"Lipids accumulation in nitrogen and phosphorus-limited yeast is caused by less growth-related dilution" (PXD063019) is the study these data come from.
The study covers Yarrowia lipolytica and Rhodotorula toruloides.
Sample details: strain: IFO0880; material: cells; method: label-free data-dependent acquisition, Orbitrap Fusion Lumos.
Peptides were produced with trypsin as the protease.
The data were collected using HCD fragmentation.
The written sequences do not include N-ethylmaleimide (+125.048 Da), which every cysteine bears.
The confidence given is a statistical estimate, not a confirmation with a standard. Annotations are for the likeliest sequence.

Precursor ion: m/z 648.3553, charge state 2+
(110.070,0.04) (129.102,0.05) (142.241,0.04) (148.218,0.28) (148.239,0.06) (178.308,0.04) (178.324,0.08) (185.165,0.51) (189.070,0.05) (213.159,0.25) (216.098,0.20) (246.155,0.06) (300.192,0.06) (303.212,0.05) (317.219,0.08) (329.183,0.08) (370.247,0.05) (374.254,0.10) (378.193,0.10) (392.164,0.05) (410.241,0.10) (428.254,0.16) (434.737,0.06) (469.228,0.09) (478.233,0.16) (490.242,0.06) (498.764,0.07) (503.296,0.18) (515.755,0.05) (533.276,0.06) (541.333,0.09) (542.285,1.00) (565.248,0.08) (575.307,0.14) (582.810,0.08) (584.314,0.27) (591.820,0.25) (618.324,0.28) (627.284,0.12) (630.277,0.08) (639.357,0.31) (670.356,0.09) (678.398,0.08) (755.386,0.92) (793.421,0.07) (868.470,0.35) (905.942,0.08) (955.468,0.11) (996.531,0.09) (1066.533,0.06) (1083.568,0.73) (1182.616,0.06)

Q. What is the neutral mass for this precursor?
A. 1294.696 Da, calculated as (m/z − 1.00728) × 2.

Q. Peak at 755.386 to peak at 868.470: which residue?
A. The residue mass of leucine or isoleucine (L/I) is 113.084, which matches the gap of 113.084.

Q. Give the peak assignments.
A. 110.070 H immonium, 129.102 y1-H2O, 185.165 a2, 213.159 b2, 216.098 internal-SQ, 300.192 b3, 303.212 y2, 329.183 internal-SQI, 374.254 y3, 378.193 y6^2, 410.241 b4-H2O, 428.254 b4, 434.737 y7^2, 498.764 y8^2, 503.296 y4, 533.276 y9-H2O^2, 541.333 b5, 542.285 y9^2, 575.307 b10^2, 582.810 y10-H2O^2, 591.820 y10^2, 618.324 y5, 639.357 p-H2O^2, 678.398 b6, 755.386 y6, 793.421 b7, 868.470 y7, 996.531 y8, 1066.533 y9-NH3, 1083.568 y9, 1182.616 y10

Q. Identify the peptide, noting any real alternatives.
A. LVSQIHDEARK [0.99]